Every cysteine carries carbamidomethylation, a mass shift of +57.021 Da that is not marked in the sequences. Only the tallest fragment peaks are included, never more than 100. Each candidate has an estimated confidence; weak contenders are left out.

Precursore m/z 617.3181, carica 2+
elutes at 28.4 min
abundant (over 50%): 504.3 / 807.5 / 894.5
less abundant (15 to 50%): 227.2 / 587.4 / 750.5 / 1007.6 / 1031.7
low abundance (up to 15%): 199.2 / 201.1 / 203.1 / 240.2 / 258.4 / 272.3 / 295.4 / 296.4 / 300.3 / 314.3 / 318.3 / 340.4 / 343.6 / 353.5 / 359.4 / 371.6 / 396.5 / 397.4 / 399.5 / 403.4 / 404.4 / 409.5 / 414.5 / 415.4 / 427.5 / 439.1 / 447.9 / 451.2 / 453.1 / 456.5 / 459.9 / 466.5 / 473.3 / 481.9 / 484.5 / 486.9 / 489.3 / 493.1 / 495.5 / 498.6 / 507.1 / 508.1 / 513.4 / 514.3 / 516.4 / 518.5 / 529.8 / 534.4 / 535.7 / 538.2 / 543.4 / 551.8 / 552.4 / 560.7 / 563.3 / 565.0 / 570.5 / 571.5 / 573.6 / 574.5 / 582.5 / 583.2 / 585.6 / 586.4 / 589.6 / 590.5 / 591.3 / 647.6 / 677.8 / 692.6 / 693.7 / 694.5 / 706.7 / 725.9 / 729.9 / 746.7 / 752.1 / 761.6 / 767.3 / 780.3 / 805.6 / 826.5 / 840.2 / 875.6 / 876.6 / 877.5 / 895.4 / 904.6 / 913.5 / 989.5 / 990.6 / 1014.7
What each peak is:
203.1,y2
359.4,y3
473.3,y4
894.5,y8
447.9,y8(2+)
1007.6,y9
504.3,y9(2+)
560.7,y10(2+)
227.2,b2
340.4,b3
761.6,b7
875.6,b8
1031.7,b9
876.6,y8-H2O
877.5,y8-NH3
990.6,y9-NH3
495.5,y9-H2O(2+)
1014.7,b9-NH3
199.2,a2
895.4,y8 13C
Ranked matches:
- LLIYGNSNRPS (confidence 0.98)
PTMs: none
Molecular formula: C54H88N16O17
Calculated mass: 1232.6513 Da
Explained intensity: 54%
Cleavages seen: 6 of 10
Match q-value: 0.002
Precursor neutral mass: 1232.622 Da
Specificity: one end was not made by the enzyme
Residues the ladder does not order: Y4-S7, P10-S11

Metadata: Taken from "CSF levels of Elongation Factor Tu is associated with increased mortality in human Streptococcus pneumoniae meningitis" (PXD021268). The biological source of the sample is Homo sapiens. Sample conditions: material: cerebrospinal fluid; clinical group: pneumococcal meningitis; time: hospital admission, before antibiotics. The digestion used trypsin. Acquisition: CID on LTQ Orbitrap. Fragment tolerance: 0.5 m/z.